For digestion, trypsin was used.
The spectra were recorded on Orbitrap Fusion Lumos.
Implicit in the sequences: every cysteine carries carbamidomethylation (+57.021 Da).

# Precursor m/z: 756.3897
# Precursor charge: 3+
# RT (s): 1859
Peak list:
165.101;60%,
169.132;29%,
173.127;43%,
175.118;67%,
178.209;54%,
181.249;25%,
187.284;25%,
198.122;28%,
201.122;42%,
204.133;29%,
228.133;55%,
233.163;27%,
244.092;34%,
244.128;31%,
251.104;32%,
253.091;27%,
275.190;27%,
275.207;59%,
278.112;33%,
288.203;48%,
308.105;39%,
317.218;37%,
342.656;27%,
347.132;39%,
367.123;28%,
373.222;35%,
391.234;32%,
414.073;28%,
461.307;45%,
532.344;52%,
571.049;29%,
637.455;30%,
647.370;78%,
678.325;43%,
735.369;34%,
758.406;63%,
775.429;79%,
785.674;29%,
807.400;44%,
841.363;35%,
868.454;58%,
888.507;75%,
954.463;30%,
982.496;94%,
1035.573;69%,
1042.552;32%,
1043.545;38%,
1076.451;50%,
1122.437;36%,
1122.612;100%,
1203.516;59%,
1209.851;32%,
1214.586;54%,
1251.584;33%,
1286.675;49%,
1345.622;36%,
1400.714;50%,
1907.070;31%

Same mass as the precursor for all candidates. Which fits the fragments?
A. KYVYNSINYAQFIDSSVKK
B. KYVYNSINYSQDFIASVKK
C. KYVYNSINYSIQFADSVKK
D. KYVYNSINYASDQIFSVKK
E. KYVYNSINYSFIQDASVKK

E, which is KYVYNSINYSFIQDASVKK. Match counts for b and y ions: 6 for A, 8 for B, 8 for C, 6 for D and 11 for E.

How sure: 99%
Labelled peaks: 275.207 y2 | 373.222 b3-H2O | 391.234 b3 | 461.307 y4 | 532.344 y5 | 647.370 y6 | 758.406 y7-NH3 | 775.429 y7 | 868.454 b7 | 888.507 y8 | 982.496 b8 | 1035.573 y9 | 1122.612 y10 | 1214.586 b10-H2O